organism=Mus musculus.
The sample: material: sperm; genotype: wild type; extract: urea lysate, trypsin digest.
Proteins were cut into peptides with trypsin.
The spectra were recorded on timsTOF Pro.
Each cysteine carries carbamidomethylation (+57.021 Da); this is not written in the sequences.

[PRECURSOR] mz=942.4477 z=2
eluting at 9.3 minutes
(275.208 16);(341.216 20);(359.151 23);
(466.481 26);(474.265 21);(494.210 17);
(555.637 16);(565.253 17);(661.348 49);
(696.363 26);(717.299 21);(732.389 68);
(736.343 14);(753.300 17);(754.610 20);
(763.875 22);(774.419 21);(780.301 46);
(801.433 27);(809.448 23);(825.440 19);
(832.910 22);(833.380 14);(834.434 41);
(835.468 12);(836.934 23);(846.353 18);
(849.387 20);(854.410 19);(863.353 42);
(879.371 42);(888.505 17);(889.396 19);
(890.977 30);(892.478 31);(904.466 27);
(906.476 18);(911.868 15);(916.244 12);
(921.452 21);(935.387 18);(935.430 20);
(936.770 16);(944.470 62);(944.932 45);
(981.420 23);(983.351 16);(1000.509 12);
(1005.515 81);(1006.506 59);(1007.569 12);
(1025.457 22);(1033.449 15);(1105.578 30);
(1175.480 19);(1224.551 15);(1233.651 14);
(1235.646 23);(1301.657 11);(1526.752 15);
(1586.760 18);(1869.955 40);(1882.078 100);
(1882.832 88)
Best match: SDGVYEEVTATASQTTPK
Match probability: 90%
Modified residues: none | Monoisotopic mass: 1882.8796 Da | Error: +0.7 ppm | Explained intensity: 21% | Bond coverage: 6 of 17 | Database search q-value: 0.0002 | Source protein: High affinity immunoglobulin gamma Fc receptor I (Fcgr1, P26151) | Taxon: Mus musculus | Residues whose order the peaks leave open: S1-V4, Y5-E7, A10-T11, S13-K18
Ions assigned:
359.151	b4
661.348	y6
732.389	y7
780.301	b7
832.910	y16-NH3++
879.371	b8
904.466	y9
1005.515	y10
1033.449	b10-H2O